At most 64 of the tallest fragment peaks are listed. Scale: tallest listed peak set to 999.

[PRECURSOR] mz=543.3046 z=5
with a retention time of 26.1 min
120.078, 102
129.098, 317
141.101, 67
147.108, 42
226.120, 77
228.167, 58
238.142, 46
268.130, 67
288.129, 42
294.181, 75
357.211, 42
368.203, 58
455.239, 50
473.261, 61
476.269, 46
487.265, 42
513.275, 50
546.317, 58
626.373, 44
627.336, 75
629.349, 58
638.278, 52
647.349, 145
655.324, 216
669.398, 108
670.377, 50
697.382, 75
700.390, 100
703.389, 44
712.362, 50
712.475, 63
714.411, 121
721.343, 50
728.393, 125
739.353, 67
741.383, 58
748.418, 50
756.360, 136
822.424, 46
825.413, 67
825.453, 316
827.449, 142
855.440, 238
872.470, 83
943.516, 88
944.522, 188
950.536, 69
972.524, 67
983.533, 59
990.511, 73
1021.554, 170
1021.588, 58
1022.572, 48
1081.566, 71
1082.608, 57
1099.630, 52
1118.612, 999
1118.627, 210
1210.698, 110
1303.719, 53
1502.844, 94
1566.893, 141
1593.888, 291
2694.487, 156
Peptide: NPRTGETVKVKPTSVPAFRPGAQFK (confidence 0.99)
Intensity explained: 41%
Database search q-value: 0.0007
Identified fragments:
120.078, 102 <immonium F>
129.098, 317 <?>
141.101, 67 <?>
147.108, 42 <?>
226.120, 77 <int PGA>
228.167, 58 <?>
238.142, 46 <?>
268.130, 67 <?>
288.129, 42 <?>
294.181, 75 <y2>
357.211, 42 <?>
368.203, 58 <b3>
455.239, 50 <?>
473.261, 61 <?>
476.269, 46 <?>
487.265, 42 <?>
513.275, 50 <?>
546.317, 58 <?>
626.373, 44 <?>
627.336, 75 <?>
629.349, 58 <?>
638.278, 52 <b6-NH3>
647.349, 145 <y6>
655.324, 216 <b6>
669.398, 108 <?>
670.377, 50 <?>
697.382, 75 <?>
700.390, 100 <?>
703.389, 44 <y13^2>
712.362, 50 <?>
712.475, 63 <?>
714.411, 121 <?>
721.343, 50 <?>
728.393, 125 <?>
739.353, 67 <b7-NH3>
741.383, 58 <?>
748.418, 50 <b14^2>
756.360, 136 <b7>
822.424, 46 <?>
825.413, 67 <?>
825.453, 316 <?>
827.449, 142 <?>
855.440, 238 <b8>
872.470, 83 <?>
943.516, 88 <?>
944.522, 188 <?>
950.536, 69 <y8>
972.524, 67 <?>
983.533, 59 <b9>
990.511, 73 <?>
1021.554, 170 <y9>
1021.588, 58 <?>
1022.572, 48 <?>
1081.566, 71 <?>
1082.608, 57 <b10>
1099.630, 52 <?>
1118.612, 999 <y10>
1118.627, 210 <?>
1210.698, 110 <b11>
1303.719, 53 <?>
1502.844, 94 <y14>
1566.893, 141 <?>
1593.888, 291 <?>
2694.487, 156 <?>

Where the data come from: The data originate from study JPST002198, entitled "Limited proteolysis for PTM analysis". A mycobacterial DNA-binding protein with a long lysine-rich intrinsically disordered region was analysed for post-translational modifications by limited trypsin proteolysis. The native mycobacterial protein was compared with a recombinant version expressed in E. coli, which lacked the lysine methylation. The enzyme used for digestion was trypsin. Analysis was carried out on TripleTOF 5600.